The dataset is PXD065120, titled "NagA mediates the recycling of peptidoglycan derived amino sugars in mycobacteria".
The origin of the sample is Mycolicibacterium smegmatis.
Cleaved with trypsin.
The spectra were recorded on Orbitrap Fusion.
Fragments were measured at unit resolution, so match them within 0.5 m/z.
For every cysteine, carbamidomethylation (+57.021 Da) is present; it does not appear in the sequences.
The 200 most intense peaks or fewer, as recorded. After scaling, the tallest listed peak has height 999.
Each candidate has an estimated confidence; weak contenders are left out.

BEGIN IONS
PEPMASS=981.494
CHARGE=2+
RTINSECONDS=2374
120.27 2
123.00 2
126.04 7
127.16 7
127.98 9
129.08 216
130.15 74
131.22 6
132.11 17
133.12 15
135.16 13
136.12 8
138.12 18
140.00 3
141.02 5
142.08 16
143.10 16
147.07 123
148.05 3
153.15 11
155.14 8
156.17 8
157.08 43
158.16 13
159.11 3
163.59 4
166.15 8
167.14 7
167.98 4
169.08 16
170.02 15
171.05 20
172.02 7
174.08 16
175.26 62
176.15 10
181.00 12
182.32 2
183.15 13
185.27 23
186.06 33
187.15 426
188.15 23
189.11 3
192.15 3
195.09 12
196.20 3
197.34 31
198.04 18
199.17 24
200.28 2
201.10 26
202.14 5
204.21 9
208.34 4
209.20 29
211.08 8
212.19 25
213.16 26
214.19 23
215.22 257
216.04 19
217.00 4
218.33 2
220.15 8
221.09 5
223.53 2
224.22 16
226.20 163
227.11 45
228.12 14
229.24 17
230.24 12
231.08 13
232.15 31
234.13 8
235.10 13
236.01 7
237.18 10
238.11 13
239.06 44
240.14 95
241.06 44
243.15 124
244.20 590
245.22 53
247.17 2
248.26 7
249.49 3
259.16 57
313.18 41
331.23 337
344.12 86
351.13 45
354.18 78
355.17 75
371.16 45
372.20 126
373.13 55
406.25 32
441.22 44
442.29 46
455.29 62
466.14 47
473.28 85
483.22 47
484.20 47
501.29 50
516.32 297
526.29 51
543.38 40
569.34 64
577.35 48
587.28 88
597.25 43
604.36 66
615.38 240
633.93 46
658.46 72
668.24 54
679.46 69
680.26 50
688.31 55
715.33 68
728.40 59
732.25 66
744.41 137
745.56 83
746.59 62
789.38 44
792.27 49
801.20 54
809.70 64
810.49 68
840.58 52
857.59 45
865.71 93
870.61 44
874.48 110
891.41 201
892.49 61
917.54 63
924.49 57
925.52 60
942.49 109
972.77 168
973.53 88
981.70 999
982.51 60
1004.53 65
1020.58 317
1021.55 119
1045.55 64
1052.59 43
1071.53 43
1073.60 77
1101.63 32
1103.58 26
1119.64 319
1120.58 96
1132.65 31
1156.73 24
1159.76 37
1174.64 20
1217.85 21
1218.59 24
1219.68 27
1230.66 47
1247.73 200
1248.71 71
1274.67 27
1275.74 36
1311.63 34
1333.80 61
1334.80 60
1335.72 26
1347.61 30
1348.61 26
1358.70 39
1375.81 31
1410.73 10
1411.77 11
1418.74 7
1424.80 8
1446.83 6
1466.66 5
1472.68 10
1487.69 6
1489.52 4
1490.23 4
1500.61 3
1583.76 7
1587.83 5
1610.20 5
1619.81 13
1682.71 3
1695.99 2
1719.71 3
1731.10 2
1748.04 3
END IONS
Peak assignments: y1 = 147.07, y2 = 244.20, y3 = 331.23, y5 = 516.32, y6 = 615.38, y7 = 744.41, y8 = 891.41, y9 = 1020.58, y10 = 1119.64, y11 = 1247.73, y12 = 1375.81, y12(2+) = 688.31, b2 = 215.22, b3 = 344.12, b4 = 473.28, b5 = 587.28, b6 = 715.33, b8 = 942.49, b9 = 1071.53, b10 = 1218.59, b11 = 1347.61, y1-18 = 129.08, y2-18 = 226.20, y3-18 = 313.18, y4-18 = 441.22, y4-17 = 442.29, y10-18 = 1101.63, y11-17 = 1230.66, y12-17 = 1358.70, b4-18 = 455.29, b5-18 = 569.34, b8-18 = 924.49, b8-17 = 925.52, a2 = 187.15, y8-17 or y15(2+) = 874.48, p-18(2+) = 972.77, y8+i = 892.49, y9+i = 1021.55, y10+i = 1120.58, y11+i = 1248.71, b11+i = 1348.61
ID: TLEENQKVEFEVGQSPK, probability 0.99
Molecular formula: C85H136N22O31; Protein: Probable cold shock protein A (cspA, A0R5E1); Residues: 41-57; Species: Mycolicibacterium smegmatis; Measured neutral mass: 1960.973 Da; Stretches of unproven order: T1-L2, G13-Q14